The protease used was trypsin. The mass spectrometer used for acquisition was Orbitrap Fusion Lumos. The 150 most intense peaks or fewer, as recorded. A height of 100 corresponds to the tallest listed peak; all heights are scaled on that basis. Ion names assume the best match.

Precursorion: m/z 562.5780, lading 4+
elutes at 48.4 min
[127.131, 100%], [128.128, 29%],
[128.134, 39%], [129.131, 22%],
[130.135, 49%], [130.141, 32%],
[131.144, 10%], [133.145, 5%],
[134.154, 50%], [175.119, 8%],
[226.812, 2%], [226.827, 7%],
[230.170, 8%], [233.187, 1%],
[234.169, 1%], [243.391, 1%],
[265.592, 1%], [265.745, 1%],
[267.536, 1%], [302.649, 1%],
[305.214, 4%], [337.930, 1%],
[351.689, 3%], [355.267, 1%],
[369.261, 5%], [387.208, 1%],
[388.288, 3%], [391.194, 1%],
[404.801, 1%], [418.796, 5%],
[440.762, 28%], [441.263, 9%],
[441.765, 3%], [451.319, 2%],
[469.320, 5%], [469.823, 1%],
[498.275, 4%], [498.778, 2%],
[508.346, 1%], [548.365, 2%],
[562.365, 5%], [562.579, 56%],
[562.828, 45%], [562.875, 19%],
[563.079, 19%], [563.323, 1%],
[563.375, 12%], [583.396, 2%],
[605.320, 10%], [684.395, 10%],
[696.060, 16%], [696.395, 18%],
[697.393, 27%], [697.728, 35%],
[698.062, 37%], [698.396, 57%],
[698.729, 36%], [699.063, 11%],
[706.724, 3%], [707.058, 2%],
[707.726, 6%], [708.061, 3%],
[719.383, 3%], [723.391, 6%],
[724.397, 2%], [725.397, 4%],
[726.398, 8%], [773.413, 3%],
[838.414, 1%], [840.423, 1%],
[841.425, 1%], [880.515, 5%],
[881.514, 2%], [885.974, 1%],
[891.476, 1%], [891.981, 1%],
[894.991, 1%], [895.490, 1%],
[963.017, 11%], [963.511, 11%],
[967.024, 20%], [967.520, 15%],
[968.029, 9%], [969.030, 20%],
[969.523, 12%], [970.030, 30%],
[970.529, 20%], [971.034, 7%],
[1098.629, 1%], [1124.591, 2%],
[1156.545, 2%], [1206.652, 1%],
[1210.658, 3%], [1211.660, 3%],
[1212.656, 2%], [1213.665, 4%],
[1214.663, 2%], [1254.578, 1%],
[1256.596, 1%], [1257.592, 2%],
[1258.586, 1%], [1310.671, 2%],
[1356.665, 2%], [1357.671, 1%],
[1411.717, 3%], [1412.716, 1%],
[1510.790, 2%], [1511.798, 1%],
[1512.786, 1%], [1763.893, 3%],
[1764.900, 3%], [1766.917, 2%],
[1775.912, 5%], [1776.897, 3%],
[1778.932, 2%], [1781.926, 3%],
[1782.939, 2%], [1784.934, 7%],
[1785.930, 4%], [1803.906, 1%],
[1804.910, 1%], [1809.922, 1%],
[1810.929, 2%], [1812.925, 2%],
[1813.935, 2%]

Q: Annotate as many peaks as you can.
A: 175.119 (y1 +R), 391.194 (y3 +SE), 880.515 (y5 +GK[TMTpro]), 440.762 (y5 2+), 498.275 (y6 2+ +D), 1124.591 (y7 +E), 1310.671 (y8 +W), 1411.717 (y9 +T), 1510.790 (y10 +V), 369.261 (b1 2+ +[TMTpro]-K[TMTpro]), 418.796 (b2 2+ +V), 469.320 (b3 2+ +T), 684.395 (b6 2+ +WED), 562.579 (p 4+), 305.214 (cleaved tag), 127.131 (tag reporter), 128.128 (tag reporter), 128.134 (tag reporter), 129.131 (tag reporter), 130.135 (tag reporter), 130.141 (tag reporter), 131.144 (tag reporter), 133.145 (tag reporter), 134.154 (tag reporter), 441.263 (y5 2+ isotope), 441.765 (y5 2+ 2nd isotope), 469.823 (b3 2+ isotope), 498.778 (y6 2+ isotope), 562.828 (p 4+ isotope), 563.079 (p 4+ 2nd isotope), 881.514 (y5 isotope), 1412.716 (y9 isotope), 1511.798 (y10 isotope)

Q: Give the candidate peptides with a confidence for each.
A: [TMTpro]-K[TMTpro]VTWEDGK[TMTpro]SER
ID confidence: confident

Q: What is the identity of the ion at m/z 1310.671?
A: The ion y8 accounts for m/z 1310.671: the last 8 residues (WEDGKSER), charge 1+.